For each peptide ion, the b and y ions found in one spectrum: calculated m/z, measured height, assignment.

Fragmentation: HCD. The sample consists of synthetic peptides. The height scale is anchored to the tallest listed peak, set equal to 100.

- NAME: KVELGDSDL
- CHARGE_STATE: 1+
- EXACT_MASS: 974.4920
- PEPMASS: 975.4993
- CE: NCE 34
132.102 [6] "y1", 228.171 [16] "b2",
247.129 [14] "y2", 334.161 [13] "y3",
357.213 [53] "b3", 449.188 [5] "y4",
470.297 [56] "b4", 506.209 [16] "y5",
527.319 [22] "b5", 619.293 [30] "y6",
642.346 [80] "b6", 729.378 [20] "b7",
748.336 [16] "y7", 844.405 [100] "b8",
847.404 [5] "y8"

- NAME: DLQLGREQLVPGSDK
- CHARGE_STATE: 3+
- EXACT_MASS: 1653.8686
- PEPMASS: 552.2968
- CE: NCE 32
147.113 [6] "y1", 229.118 [20] "b2",
252.127 [9] "y5^2", 262.140 [6] "y2",
349.172 [6] "y3", 357.177 [11] "b3",
406.193 [7] "y4", 470.261 [16] "b4",
470.746 [3] "b8^2", 503.246 [100] "y5",
527.282 [2] "b5", 564.804 [2] "y10^2",
593.315 [41] "y11^2", 602.314 [8] "y6",
649.857 [53] "y12^2", 683.383 [10] "b6",
713.886 [35] "y13^2", 715.398 [2] "y7",
812.426 [2] "b7", 940.485 [9] "b8",
1053.569 [8] "b9", 1152.637 [3] "b10"

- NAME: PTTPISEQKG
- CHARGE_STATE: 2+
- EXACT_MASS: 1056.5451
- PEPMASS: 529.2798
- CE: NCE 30
199.108 [32] "b2", 204.134 [14] "y2",
300.155 [19] "b3", 332.193 [9] "y3",
379.706 [17] "y7^2", 397.208 [1] "b4",
430.230 [12] "y8^2", 461.235 [5] "y4",
510.292 [7] "b5", 548.267 [22] "y5",
597.324 [2] "b6", 661.352 [8] "y6",
726.367 [4] "b7", 758.404 [100] "y7",
854.425 [5] "b8", 859.452 [49] "y8",
960.500 [28] "y9"

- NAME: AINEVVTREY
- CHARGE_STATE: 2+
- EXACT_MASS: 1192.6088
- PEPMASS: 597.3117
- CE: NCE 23
182.081 [17] "y1", 185.128 [25] "b2",
299.171 [17] "b3", 311.124 [9] "y2",
428.214 [33] "b4", 442.253 [9] "b8^2",
467.225 [17] "y3", 505.251 [30] "y8^2",
506.775 [16] "b9^2", 527.282 [28] "b5",
561.793 [4] "y9^2", 568.273 [44] "y4",
626.351 [11] "b6", 667.341 [100] "y5",
727.398 [4] "b7", 766.409 [55] "y6",
883.500 [23] "b8", 895.452 [26] "y7",
1009.495 [65] "y8", 1012.542 [19] "b9"

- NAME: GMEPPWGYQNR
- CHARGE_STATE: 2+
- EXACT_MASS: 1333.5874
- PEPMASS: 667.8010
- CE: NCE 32
175.119 [2] "y1", 189.069 [8] "b2",
289.162 [1] "y2", 318.112 [2] "b3",
412.196 [2] "y6^2", 417.220 [2] "y3",
460.722 [26] "y7^2", 509.249 [100] "y8^2",
580.284 [3] "y4", 637.305 [15] "y5",
823.385 [10] "y6", 920.437 [23] "y7",
1017.490 [21] "y8", 1146.533 [2] "y9"

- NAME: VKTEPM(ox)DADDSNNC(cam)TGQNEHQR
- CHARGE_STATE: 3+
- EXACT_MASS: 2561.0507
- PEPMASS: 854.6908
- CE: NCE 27
175.119 [11] "y1", 228.171 [28] "b2",
303.178 [16] "y2", 329.218 [8] "b3",
434.705 [7] "y7^2", 440.236 [19] "y3",
458.261 [23] "b4", 485.228 [7] "y8^2",
565.244 [8] "y9^2", 569.279 [7] "y4",
622.265 [9] "y10^2", 679.287 [5] "y11^2",
683.322 [12] "y5", 717.296 [7] "b13^2",
722.803 [15] "y12^2", 780.316 [11] "y13^2",
797.311 [4] "b14^2", 811.381 [4] "y6",
817.376 [4] "b7", 837.830 [4] "y14^2",
868.402 [26] "y7", 873.348 [15] "y15^2",
888.413 [1] "b8", 930.862 [7] "y16^2",
969.450 [22] "y8", 1003.440 [5] "b9",
1004.379 [1] "y17^2", 1052.906 [100] "y18^2",
1117.427 [14] "y19^2", 1118.467 [8] "b10",
1129.480 [9] "y9", 1130.448 [9] "b20^2",
1167.951 [50] "y20^2", 1194.477 [4] "b21^2",
1205.499 [1] "b11", 1243.523 [3] "y10",
1319.542 [4] "b12", 1433.585 [4] "b13",
1444.598 [4] "y12", 1559.625 [1] "y13"

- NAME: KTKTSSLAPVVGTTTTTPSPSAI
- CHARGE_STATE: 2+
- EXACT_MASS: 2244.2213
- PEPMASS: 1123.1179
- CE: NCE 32
132.102 [2] "y1", 203.139 [4] "y2",
230.150 [2] "b2", 290.171 [6] "y3",
358.245 [4] "b3", 387.224 [100] "y4",
459.293 [1] "b4", 474.256 [10] "y5",
546.325 [3] "b5", 571.309 [90] "y6",
633.357 [2] "b6", 672.356 [21] "y7",
746.441 [14] "b7", 773.404 [3] "y8",
817.478 [51] "b8", 837.967 [4] "b17^2",
874.452 [2] "y9", 914.531 [2] "b9",
930.010 [3] "b19^2", 1013.599 [13] "b10",
1022.052 [1] "b21^2", 1057.571 [3] "b22^2",
1112.667 [18] "b11", 1133.568 [2] "y12",
1169.689 [2] "b12", 1270.737 [3] "b13",
1371.784 [3] "b14", 1428.758 [3] "y15",
1674.927 [2] "b17"

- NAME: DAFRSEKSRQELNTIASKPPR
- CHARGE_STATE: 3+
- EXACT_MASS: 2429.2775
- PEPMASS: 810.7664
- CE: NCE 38
175.119 [60] "y1", 187.071 [15] "b2",
272.172 [20] "y2", 334.140 [5] "b3",
369.224 [100] "y3", 490.241 [20] "b4",
497.319 [15] "y4", 539.275 [30] "b9^2",
584.352 [35] "y5", 603.305 [5] "b10^2",
655.389 [75] "y6", 667.826 [20] "b11^2",
706.315 [25] "b6", 724.368 [10] "b12^2",
768.473 [35] "y7", 781.390 [20] "b13^2",
798.944 [15] "y14^2", 831.913 [10] "b14^2",
834.410 [15] "b7", 862.992 [25] "y15^2",
869.520 [30] "y8", 888.455 [10] "b15^2",
923.974 [10] "b16^2", 927.513 [15] "y16^2",
967.490 [20] "b17^2", 971.029 [35] "y17^2",
983.563 [35] "y9", 1031.537 [50] "b18^2",
1096.647 [20] "y10", 1353.749 [5] "y12"

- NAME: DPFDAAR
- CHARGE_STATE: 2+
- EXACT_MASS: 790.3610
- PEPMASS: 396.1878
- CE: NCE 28
175.119 [10] "y1", 213.087 [19] "b2",
246.156 [6] "y2", 290.148 [4] "y5^2",
317.193 [46] "y3", 338.674 [64] "y6^2",
360.155 [7] "b3", 432.220 [88] "y4",
475.182 [3] "b4", 579.289 [100] "y5",
676.341 [4] "y6"